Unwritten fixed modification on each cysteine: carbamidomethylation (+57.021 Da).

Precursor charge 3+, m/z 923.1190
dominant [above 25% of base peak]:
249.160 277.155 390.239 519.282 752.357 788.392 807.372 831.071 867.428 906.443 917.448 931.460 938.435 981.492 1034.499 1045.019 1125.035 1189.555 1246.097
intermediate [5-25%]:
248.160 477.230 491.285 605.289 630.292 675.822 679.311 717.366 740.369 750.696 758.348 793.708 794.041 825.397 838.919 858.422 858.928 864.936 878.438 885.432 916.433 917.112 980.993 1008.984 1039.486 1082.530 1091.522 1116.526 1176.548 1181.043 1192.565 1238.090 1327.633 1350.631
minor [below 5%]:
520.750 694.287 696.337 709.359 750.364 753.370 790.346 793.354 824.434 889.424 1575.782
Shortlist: no peptide assigned
Observed mass: 2766.335 Da

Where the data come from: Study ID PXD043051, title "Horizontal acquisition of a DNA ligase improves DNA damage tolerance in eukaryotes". The sample originates from Adineta vaga. The sample: material: whole animal soluble protein extract. Digestion was done with trypsin. The mass spectrometer used for acquisition was timsTOF Pro.